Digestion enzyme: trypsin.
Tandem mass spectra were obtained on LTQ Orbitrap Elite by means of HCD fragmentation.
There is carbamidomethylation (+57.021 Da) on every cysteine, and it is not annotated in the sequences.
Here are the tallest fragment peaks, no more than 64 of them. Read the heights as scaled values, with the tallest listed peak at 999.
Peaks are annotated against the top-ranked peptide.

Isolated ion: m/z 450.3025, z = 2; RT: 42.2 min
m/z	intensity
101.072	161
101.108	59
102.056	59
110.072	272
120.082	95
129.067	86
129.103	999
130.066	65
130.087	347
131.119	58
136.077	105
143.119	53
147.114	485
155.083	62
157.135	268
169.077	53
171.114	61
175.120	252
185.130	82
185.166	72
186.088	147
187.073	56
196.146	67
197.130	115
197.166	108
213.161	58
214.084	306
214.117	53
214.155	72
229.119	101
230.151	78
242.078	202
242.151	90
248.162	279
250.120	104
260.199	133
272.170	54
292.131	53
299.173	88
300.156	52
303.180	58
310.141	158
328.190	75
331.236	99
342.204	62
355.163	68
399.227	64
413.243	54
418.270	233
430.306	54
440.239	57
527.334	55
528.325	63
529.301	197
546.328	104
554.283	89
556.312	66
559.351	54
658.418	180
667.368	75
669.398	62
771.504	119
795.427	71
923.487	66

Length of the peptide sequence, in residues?
It has 8 residues.

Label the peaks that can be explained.
147.114: y1
260.199: y2
331.236: y3
430.306: y4
559.351: y5
658.418: y6
771.504: y7
129.103: y1-H2O
130.087: y1-NH3
101.108: a1
102.056: E immonium

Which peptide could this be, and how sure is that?
KLVEVALK
Chance of being right: 99%